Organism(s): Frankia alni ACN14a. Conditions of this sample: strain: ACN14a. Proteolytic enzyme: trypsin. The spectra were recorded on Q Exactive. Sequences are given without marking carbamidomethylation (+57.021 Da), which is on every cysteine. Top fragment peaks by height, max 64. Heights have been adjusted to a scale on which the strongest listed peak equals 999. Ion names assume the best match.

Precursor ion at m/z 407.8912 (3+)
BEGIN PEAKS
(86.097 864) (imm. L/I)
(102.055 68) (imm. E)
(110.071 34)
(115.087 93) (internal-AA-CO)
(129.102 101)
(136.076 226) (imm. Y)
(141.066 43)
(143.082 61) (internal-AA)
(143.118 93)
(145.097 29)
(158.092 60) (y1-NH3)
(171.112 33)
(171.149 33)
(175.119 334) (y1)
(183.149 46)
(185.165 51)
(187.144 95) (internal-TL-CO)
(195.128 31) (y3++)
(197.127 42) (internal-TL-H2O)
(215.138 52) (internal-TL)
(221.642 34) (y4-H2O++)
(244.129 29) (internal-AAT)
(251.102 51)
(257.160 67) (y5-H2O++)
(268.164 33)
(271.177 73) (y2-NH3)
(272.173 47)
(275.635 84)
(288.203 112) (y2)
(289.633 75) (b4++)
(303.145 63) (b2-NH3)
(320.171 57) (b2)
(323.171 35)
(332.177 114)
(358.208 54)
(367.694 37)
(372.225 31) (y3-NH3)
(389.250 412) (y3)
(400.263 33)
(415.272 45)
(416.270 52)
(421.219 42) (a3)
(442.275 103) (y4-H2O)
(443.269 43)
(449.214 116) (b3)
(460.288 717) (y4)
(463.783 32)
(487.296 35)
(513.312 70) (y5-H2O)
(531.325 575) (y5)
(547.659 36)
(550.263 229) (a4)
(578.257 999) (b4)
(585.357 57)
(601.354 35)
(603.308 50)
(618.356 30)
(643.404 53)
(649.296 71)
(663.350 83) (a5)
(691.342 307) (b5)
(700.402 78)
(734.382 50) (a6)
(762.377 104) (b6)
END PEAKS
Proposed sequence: YREEIAATLR
Confidence in the match: 0.99
Mods: none
Chemical formula: C53H88N16O17
Calculated mass: 1220.6513 Da
Bonds covered: 8 of 9
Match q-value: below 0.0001
From protein: Large ribosomal subunit protein uL5 (rplE, Q0RRQ9)
Protein positions: 22-31
Organism: Frankia alni
Order not shown by the fragments: Y1-R2